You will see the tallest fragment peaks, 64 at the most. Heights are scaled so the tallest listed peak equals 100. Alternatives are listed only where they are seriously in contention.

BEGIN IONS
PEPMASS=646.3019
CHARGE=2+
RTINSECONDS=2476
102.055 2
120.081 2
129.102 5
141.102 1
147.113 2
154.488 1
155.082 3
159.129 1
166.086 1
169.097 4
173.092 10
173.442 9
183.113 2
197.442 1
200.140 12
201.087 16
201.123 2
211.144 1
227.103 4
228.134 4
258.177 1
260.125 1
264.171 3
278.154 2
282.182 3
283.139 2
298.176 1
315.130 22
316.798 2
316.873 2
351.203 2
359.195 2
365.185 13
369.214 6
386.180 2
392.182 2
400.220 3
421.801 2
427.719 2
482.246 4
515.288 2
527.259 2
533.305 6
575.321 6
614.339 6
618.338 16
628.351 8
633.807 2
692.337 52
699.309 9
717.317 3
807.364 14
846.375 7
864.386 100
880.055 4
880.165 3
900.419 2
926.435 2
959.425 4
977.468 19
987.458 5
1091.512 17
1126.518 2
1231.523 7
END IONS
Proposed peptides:
1. AENIGDGRSPEF (99%)
Modified residues: none; Theoretical neutral mass: 1290.5840 Da; Explained intensity: 63%; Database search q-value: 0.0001; Protein match: Beta-catenin-like protein 1 (CTNNBL1, Q8WYA6); Organism: Homo sapiens; Order not shown by the fragments: A1-E2, G7-S9, P10-E11
Marked peaks: Imm-E = 102.055, Imm-F = 120.081, y1 = 166.086, a2 = 173.092, internal-NI-CO = 200.140, b2 = 201.087, internal-PE = 227.103, internal-NI = 228.134, b3 = 315.130, internal-GDGR = 386.180, y3 = 392.182, y6 = 692.337, y7 = 807.364, y8-H2O = 846.375, y8 = 864.386, b9 = 900.419, y9 = 977.468, y10 = 1091.512, b11 = 1126.518

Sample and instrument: Sample origin: Homo sapiens. Proteolytic digestion was not part of the sample preparation. Note that the instrument was Orbitrap Fusion.